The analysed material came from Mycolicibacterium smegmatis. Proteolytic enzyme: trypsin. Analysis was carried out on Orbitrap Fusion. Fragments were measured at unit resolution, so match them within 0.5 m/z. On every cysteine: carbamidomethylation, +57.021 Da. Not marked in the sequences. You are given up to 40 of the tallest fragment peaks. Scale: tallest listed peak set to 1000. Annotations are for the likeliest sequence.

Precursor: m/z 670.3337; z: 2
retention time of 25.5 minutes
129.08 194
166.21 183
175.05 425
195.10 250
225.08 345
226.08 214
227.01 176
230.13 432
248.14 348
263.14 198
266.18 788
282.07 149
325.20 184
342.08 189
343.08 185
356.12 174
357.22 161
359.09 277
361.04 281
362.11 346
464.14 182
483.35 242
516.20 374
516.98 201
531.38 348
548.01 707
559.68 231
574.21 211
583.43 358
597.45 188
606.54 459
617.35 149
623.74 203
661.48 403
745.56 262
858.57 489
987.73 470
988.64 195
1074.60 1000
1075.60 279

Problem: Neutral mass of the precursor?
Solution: It comes to 1338.653 Da, via (m/z − 1.00728) × 2.

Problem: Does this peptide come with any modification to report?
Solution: Nope.

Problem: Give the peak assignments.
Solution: 175.05 y2 | 531.38 y5 | 745.56 y7 | 858.57 y8 | 987.73 y9 | 1074.60 y10 | 606.54 y11++ | 129.08 b2 | 266.18 b3 | 483.35 b9++ | 548.01 b10++ | 583.43 b11++ | 597.45 y11-H2O++ | 248.14 b3-H2O | 464.14 b5-H2O | 325.20 a4 | 661.48 precursor-H2O++ | 988.64 y9 M+1 | 1075.60 y10 M+1

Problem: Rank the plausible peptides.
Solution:
- AGHSELVDREAVG, 99%

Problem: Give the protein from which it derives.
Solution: Prokaryotic metallothionein (MSMEG_1766, A0QTA0), residues 69 to 81; number of other genes with the same peptide: 1.